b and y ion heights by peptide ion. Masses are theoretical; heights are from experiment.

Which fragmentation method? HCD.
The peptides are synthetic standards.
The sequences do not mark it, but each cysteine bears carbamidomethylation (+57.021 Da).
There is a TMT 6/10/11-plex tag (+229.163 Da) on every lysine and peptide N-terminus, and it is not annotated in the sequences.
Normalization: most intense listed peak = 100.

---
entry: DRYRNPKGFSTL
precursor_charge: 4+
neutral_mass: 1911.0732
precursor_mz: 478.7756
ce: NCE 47
mz_values: [132.10, 233.15, 251.15, 274.16, 312.17, 344.52, 345.20, 410.73, 441.27, 463.61, 467.76, 471.27, 482.62, 501.30, 516.28, 523.30, 531.64, 664.36, 706.40, 1031.56]
intensity_values: [100, 37, 41, 14, 16, 6, 88, 24, 6, 12, 12, 20, 24, 16, 61, 8, 8, 20, 14, 14]
annotation: ["y1+", "y2+", "b2++", "b4+++", "b5+++", "b6+++", "b1+", "b4++", "y6++", "b7+++", "b5++", "y10+++", "b8+++", "b2+", "b6++", "y11+++", "b9+++", "b3+", "y10++", "b6+"]

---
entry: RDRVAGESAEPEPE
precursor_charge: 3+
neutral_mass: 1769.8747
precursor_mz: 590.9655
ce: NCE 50
mz_values: [148.06, 245.11, 329.20, 386.27, 442.77, 501.30, 507.29, 550.80, 586.32, 650.84, 699.37]
intensity_values: [6, 100, 3, 5, 3, 6, 10, 7, 5, 6, 1]
annotation: ["y1+", "y2+", "b3++", "b1+", "b6++", "b2+", "b7++", "b8++", "b9++", "b10++", "b11++"]

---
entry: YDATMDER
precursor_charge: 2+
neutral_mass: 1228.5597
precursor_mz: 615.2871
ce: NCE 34
mz_values: [175.12, 304.16, 393.23, 508.26, 579.30, 680.35, 722.31, 811.39, 837.34, 926.41, 1055.46]
intensity_values: [18, 100, 5, 16, 5, 8, 10, 4, 3, 48, 4]
annotation: ["y1+", "y2+", "b1+", "b2+", "b3+", "b4+", "y6+", "b5+", "y7+", "b6+", "b7+"]

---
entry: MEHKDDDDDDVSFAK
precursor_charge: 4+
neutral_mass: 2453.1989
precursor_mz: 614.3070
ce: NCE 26
mz_values: [297.69, 341.21, 376.28, 443.89, 447.31, 482.23, 492.79, 520.57, 550.30, 558.92, 591.94, 594.38, 607.82, 620.95, 665.33, 669.97, 681.41, 693.65, 722.84, 780.36, 837.87, 887.40, 930.92, 1004.45]
intensity_values: [10, 5, 44, 2, 79, 3, 1, 9, 3, 100, 17, 38, 3, 25, 4, 1, 44, 2, 5, 6, 86, 37, 27, 2]
annotation: ["y3++", "y4++", "y1+", "b7+++", "y2+", "b8+++", "b4++", "b9+++", "b5++", "b10+++", "b11+++", "y3+", "b6++", "b12+++", "b7++", "b13+++", "y4+", "b14+++", "b8++", "b9++", "b10++", "b11++", "b12++", "b13++"]

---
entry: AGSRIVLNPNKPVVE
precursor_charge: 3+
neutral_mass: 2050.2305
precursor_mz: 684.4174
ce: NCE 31
mz_values: [148.06, 247.13, 301.18, 357.73, 358.23, 407.26, 443.25, 445.26, 463.80, 506.31, 520.82, 563.33, 569.35, 725.95, 800.51, 805.00, 876.02, 903.06, 914.55, 926.60, 1011.60, 1040.64, 1125.65]
intensity_values: [10, 33, 27, 10, 3, 20, 77, 3, 27, 37, 100, 7, 43, 10, 10, 57, 13, 7, 7, 3, 33, 17, 7]
annotation: ["y1+", "y2+", "b4++", "b5++", "b2+", "b6++", "y4+", "b3+", "b7++", "y7++", "b8++", "y8++", "b9++", "y11++", "y5+", "b11++", "y14++", "b13++", "y6+", "b7+", "y7+", "b8+", "y8+"]

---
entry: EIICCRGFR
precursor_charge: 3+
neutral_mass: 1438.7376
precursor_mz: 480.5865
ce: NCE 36
mz_values: [175.12, 322.19, 348.17, 359.21, 379.21, 428.19, 472.30, 484.73, 531.28, 541.27, 559.79, 585.38, 633.32, 745.41]
intensity_values: [46, 4, 7, 43, 26, 3, 100, 8, 11, 29, 10, 39, 13, 8]
annotation: ["y1+", "y2+", "y5++", "b1+", "y3+", "y6++", "b2+", "y7++", "b6++", "y8++", "b7++", "b3+", "b8++", "b4+"]

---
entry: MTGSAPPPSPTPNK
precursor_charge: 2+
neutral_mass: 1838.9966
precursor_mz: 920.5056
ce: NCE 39
mz_values: [361.21, 376.28, 462.26, 485.28, 490.32, 519.28, 533.81, 582.33, 587.37, 606.31, 677.35, 688.42, 774.40, 785.47, 871.45, 872.50, 969.56, 1055.54, 1066.61, 1163.66, 1234.70, 1253.64]
intensity_values: [31, 29, 15, 4, 6, 21, 52, 23, 100, 98, 95, 7, 17, 44, 1, 11, 24, 4, 38, 33, 2, 1]
annotation: ["b1+", "y1+", "b2+", "y7++", "y2+", "b3+", "y8++", "y9++", "y3+", "b4+", "b5+", "y4+", "b6+", "y5+", "b7+", "y6+", "y7+", "b9+", "y8+", "y9+", "y10+", "b11+"]

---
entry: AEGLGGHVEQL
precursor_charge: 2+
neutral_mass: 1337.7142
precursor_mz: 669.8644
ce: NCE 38
mz_values: [132.10, 260.16, 301.21, 426.23, 426.73, 430.25, 475.77, 487.27, 540.29, 600.36, 604.32, 657.38, 714.40, 851.46, 852.46, 950.53, 1079.57]
intensity_values: [2, 3, 3, 100, 30, 5, 17, 4, 23, 5, 5, 7, 41, 10, 3, 2, 1]
annotation: ["y1+", "y2+", "b1+", "b7++", "y8++", "b2+", "b8++", "b3+", "b9++", "b4+", "b10++", "b5+", "b6+", "b7+", "y8+", "b8+", "b9+"]

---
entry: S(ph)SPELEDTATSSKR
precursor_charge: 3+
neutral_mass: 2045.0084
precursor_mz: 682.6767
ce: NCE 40
mz_values: [175.12, 266.69, 310.21, 353.72, 397.17, 404.25, 439.77, 484.20, 490.29, 547.80, 612.33, 668.87, 706.44, 710.30, 733.39, 781.91, 807.49, 825.43, 979.57, 1067.45, 1094.60, 1223.64]
intensity_values: [62, 4, 4, 5, 19, 15, 9, 5, 100, 18, 23, 12, 5, 16, 4, 27, 8, 16, 9, 3, 8, 8]
annotation: ["y1+", "y2++", "y3++", "y4++", "b1+", "y5++", "y6++", "b2+", "y7++", "y8++", "y9++", "y10++", "y4+", "b4+", "y11++", "y12++", "y5+", "y13++", "y7+", "b7+", "y8+", "y9+"]

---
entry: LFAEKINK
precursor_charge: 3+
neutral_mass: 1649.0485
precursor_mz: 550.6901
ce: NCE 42
mz_values: [343.25, 376.28, 480.83, 490.32, 524.33, 545.36, 561.36, 580.87, 603.40, 637.90, 654.41, 690.40, 960.66, 1089.70, 1160.74, 1307.81]
intensity_values: [83, 46, 27, 100, 17, 18, 31, 34, 39, 12, 54, 33, 3, 4, 4, 3]
annotation: ["b1+", "y1+", "y4++", "y2+", "b5++", "y5++", "b3+", "y6++", "y3+", "b7++", "y7++", "b4+", "y4+", "y5+", "b6+", "y7+"]

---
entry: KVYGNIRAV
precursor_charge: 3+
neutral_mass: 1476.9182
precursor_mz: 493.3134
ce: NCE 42
mz_values: [118.09, 189.12, 294.22, 343.75, 345.22, 425.28, 453.79, 458.31, 510.82, 567.36, 572.35, 587.43, 629.37, 792.44, 891.50, 1020.62]
intensity_values: [8, 8, 21, 15, 5, 13, 27, 5, 100, 20, 3, 2, 16, 21, 15, 3]
annotation: ["y1+", "y2+", "b1++", "b2++", "y3+", "b3++", "b4++", "y4+", "b5++", "b6++", "y5+", "b1+", "y6+", "y7+", "y8+", "b5+"]

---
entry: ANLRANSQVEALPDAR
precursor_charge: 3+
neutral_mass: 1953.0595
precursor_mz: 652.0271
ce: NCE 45
mz_values: [175.12, 246.16, 301.21, 342.72, 361.18, 415.25, 435.26, 458.24, 478.78, 528.33, 542.81, 571.32, 592.34, 642.36, 656.86, 692.38, 771.40, 870.47, 956.55, 1084.61, 1183.67, 1199.60, 1270.64, 1312.72]
intensity_values: [34, 100, 7, 3, 2, 15, 2, 8, 3, 9, 20, 3, 10, 7, 28, 6, 6, 4, 2, 3, 1, 2, 2, 4]
annotation: ["y1+", "y2+", "b1+", "b4++", "y3+", "b2+", "b6++", "y4+", "b7++", "b3+", "b8++", "y5+", "b9++", "y6+", "b10++", "b11++", "y7+", "y8+", "b7+", "b8+", "b9+", "y11+", "y12+", "b10+"]

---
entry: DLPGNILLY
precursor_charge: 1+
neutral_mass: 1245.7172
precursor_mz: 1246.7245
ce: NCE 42
mz_values: [345.20, 458.28, 555.33, 612.36, 726.40, 839.48]
intensity_values: [100, 34, 5, 9, 26, 3]
annotation: ["b1+", "b2+", "b3+", "b4+", "b5+", "b6+"]